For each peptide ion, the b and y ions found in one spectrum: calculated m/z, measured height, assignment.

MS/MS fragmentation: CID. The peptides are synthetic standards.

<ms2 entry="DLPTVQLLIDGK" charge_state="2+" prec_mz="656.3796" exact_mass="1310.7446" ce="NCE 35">
<masses>229.118 319.161 432.245 526.287 542.324 545.329 767.430 786.472 880.514 885.540 993.598 1083.641</masses>
<heights>10 40 40 10 999 20 10 60 40 10 40 80</heights>
<label>"b2" "y3" "y4" "b5" "y10++" "y5" "b7" "y7" "b8" "y8" "b9" "y10"</label>
</ms2>

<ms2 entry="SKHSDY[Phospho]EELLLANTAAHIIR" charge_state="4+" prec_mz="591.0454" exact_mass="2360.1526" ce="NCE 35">
<masses>175.119 216.134 227.478 261.161 269.677 288.203 299.175 340.714 360.549 390.489 391.238 398.244 399.645 401.287 435.938 440.225 448.259 464.166 465.878 478.952 483.778 489.557 521.967 527.571 528.687 538.346 540.320 555.252 561.254 584.933 585.229 596.862 609.383 641.771 653.404 654.298 670.330 680.420 691.993 698.313 716.016 717.925 729.688 733.832 781.468 782.446 790.853 798.282 841.377 895.511 903.961 927.324 966.548 1056.367 1169.451 1282.535</masses>
<heights>20 20 30 20 10 30 10 20 20 10 40 70 30 30 40 20 230 70 20 20 999 20 30 60 360 90 859 50 30 10 260 40 70 629 240 50 20 70 10 529 40 90 20 160 40 60 20 30 30 20 20 20 30 70 60 20</heights>
<label>"y1" "b2" "y6+++" "y7+++" "y4++" "y2" "y8+++" "y6++" "y10+++" "b9+++" "y7++" "y11+++" "b6++" "y3" "y12+++" "b4" "y8++" "b7++" "b11+++" "y13+++" "y9++" "b12+++" "y14+++" "b13+++" "b8++" "y4" "y10++" "b5" "b14+++" "b15+++" "b9++" "y11++" "y5" "b10++" "y12++" "b17+++" "y17+++" "y6" "b18+++" "b11++" "y18+++" "y13++" "b19+++" "b12++" "y7" "y14++" "b13++" "b6" "b14++" "y8" "y15++" "b7" "y9" "b8" "b9" "b10"</label>
</ms2>

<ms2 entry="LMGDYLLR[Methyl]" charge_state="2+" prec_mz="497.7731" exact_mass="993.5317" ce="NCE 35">
<masses>189.135 245.132 302.219 415.303 417.180 441.231 578.366 580.244 693.328 750.414 806.412 881.455</masses>
<heights>20 170 50 50 70 50 90 20 50 999 20 60</heights>
<label>"y1" "b2" "y2" "y3" "b4" "y7++" "y4" "b5" "b6" "y6" "b7" "y7"</label>
</ms2>

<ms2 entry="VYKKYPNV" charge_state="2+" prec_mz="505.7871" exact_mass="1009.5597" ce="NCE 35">
<masses>232.129 263.139 329.182 341.700 374.721 390.226 391.234 447.248 456.253 492.245 519.329 620.340 682.392 748.435 779.445 911.499</masses>
<heights>20 100 100 20 220 30 30 130 999 100 40 180 80 519 30 30</heights>
<label>"y2" "b2" "y3" "b5++" "y6++" "b6++" "b3" "b7++" "y7++" "y4" "b4" "y5" "b5" "y6" "b6" "y7"</label>
</ms2>

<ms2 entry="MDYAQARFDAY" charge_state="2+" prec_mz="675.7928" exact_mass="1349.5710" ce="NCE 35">
<masses>247.075 253.118 368.145 410.138 418.690 435.709 471.227 481.175 515.214 549.737 552.759 585.256 609.234 610.273 671.315 742.352 836.372 870.410 941.448 983.440 1098.467 1104.511 1169.504 1219.538</masses>
<heights>40 50 30 80 30 10 20 60 90 80 100 999 100 40 50 160 110 130 70 60 80 50 100 10</heights>
<label>"b2" "y2" "y3" "b3" "b7++" "y7++" "y8++" "b4" "y4" "b9++" "y9++" "b10++" "b5" "y10++" "y5" "y6" "b7" "y7" "y8" "b8" "b9" "y9" "b10" "y10"</label>
</ms2>

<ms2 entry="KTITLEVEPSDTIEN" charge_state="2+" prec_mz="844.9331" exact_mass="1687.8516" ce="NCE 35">
<masses>262.103 343.234 375.187 444.282 457.763 476.235 506.290 557.366 591.262 607.319 657.843 678.294 686.408 714.385 775.347 778.906 785.477 904.389 914.519 1003.458 1011.572 1098.604 1132.500 1213.631 1245.584 1314.679 1346.632 1427.763 1459.716 1556.805</masses>
<heights>30 20 20 60 10 30 10 150 100 70 60 30 130 170 919 719 669 440 999 110 30 40 160 60 40 60 50 300 70 20</heights>
<label>"y2" "b3" "y3" "b4" "b8++" "y4" "b9++" "b5" "y5" "b11++" "b12++" "y6" "b6" "b13++" "y7" "b14++" "b7" "y8" "b8" "y9" "b9" "b10" "y10" "b11" "y11" "b12" "y12" "b13" "y13" "b14"</label>
</ms2>

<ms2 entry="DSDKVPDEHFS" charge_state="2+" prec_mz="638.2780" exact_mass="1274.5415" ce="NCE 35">
<masses>253.118 318.093 390.177 446.188 479.735 512.223 519.220 537.249 545.257 580.765 585.757 642.309 731.299 757.336 830.368 886.379 958.463 1023.438 1073.490</masses>
<heights>40 20 60 220 110 659 280 50 629 200 400 20 999 420 280 150 30 140 10</heights>
<label>"y2" "b3" "y3" "b4" "y8++" "b9++" "y4" "y9++" "b5" "y10++" "b10++" "b6" "y6" "b7" "y7" "b8" "y8" "b9" "y9"</label>
</ms2>

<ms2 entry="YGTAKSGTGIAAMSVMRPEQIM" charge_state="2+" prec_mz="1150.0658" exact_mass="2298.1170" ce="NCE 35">
<masses>393.177 504.261 521.272 539.780 608.304 617.296 646.812 648.816 665.325 698.350 738.872 766.373 767.383 773.397 823.394 841.921 846.417 889.934 890.448 904.438 936.479 953.981 954.969 989.500 1003.506 1007.516 1018.998 1040.023 1068.534 1075.540 1078.553 1090.538 1209.593 1221.579 1292.616 1296.625 1363.653 1395.694 1476.737 1526.734 1533.759 1634.806 1682.835 1691.828 1778.860 1779.888 1906.955 1908.931</masses>
<heights>50 20 110 10 130 160 20 10 40 30 50 110 40 380 70 60 10 30 20 410 280 400 450 300 250 230 430 170 110 999 200 579 220 440 589 70 989 110 140 170 380 140 360 400 669 779 50 50</heights>
<label>"b4" "b11++" "b5" "b12++" "b6" "y5" "y11++" "b14++" "b7" "b15++" "y13++" "b8" "y14++" "y6" "b9" "b17++" "y16++" "y17++" "b18++" "y7" "b10" "y18++" "b19++" "y19++" "y8" "b11" "b20++" "y20++" "y21++" "b21++" "b12" "y9" "b13" "y10" "y11" "b14" "y12" "b15" "y13" "b16" "y14" "y15" "b17" "y16" "y17" "b18" "y18" "b19"</label>
</ms2>

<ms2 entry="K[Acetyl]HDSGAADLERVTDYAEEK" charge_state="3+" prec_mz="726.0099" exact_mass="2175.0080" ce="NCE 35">
<masses>276.155 308.172 405.198 423.199 476.235 510.231 555.775 567.252 611.794 620.296 638.289 639.298 661.328 676.838 709.326 711.852 734.352 754.325 769.366 769.870 805.389 824.353 833.900 850.897 855.373 877.416 886.416 934.929 937.437 950.937 954.441 1003.458 1015.458 1066.480 1222.581</masses>
<heights>70 300 40 60 30 30 60 30 60 10 60 490 30 430 100 30 10 30 659 290 30 160 120 90 40 370 170 999 100 450 30 130 200 30 10</heights>
<label>"y2" "b2" "y3" "b3" "y4" "b4" "y9++" "b5" "b11++" "y10++" "b6" "y5" "b12++" "y11++" "b7" "b13++" "y12++" "y6" "b14++" "y13++" "y14++" "b8" "y15++" "b15++" "y7" "y16++" "b16++" "y17++" "b9" "b17++" "y8" "y18++" "b18++" "b10" "b11"</label>
</ms2>

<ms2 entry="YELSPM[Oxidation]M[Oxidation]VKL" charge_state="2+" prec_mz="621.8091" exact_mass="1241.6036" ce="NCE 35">
<masses>260.197 293.113 359.265 375.698 406.197 419.214 475.756 493.229 506.301 540.277 556.262 590.282 653.336 737.317 750.389 837.421 884.353 950.505 983.421 1079.547 1111.516</masses>
<heights>140 989 30 180 290 20 410 310 50 20 140 250 30 30 999 959 30 949 280 20 10</heights>
<label>"y2" "b2" "y3" "y6++" "b3" "y7++" "y8++" "b4" "y4" "y9++" "b9++" "b5" "y5" "b6" "y6" "y7" "b7" "y8" "b8" "y9" "b9"</label>
</ms2>